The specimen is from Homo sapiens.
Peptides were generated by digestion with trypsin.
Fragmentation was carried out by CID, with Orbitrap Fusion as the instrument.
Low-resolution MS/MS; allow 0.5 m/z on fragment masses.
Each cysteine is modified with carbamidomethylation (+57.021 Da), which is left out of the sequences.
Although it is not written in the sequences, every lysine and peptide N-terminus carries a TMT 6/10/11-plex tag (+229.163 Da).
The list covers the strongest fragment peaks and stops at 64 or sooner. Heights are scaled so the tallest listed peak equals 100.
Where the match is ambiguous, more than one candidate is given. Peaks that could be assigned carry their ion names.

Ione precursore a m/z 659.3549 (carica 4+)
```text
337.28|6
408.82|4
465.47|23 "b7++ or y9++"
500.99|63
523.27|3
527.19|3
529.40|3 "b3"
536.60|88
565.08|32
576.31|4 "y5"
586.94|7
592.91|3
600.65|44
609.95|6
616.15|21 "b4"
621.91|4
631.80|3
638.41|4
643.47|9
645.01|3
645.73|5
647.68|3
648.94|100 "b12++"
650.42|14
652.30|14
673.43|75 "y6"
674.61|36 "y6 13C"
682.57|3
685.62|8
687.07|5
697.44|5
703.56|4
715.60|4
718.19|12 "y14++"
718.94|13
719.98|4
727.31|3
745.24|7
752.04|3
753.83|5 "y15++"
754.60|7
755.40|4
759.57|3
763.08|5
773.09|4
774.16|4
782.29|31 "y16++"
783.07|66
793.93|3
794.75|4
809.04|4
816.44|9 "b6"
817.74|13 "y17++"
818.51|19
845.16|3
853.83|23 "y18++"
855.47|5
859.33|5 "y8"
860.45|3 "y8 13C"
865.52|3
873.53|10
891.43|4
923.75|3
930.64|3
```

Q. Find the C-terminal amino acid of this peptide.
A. Arginine, i.e. R.

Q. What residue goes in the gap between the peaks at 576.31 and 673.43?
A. Measured gap 97.12 versus residue mass 97.05: a match to proline (P).

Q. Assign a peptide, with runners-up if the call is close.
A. LSVSSLLAAGAPM[+15.9949]SSSASVPNLSSR, 99%

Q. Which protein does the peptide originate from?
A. E3 ubiquitin-protein ligase HECTD1 (HECTD1, Q9ULT8), residues 1516 to 1540.

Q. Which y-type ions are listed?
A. y5, y6, y8, y14, y15, y16, y17 and y18.

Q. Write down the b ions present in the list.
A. b3, b4, b6 and b12.

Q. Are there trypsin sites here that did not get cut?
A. No, none.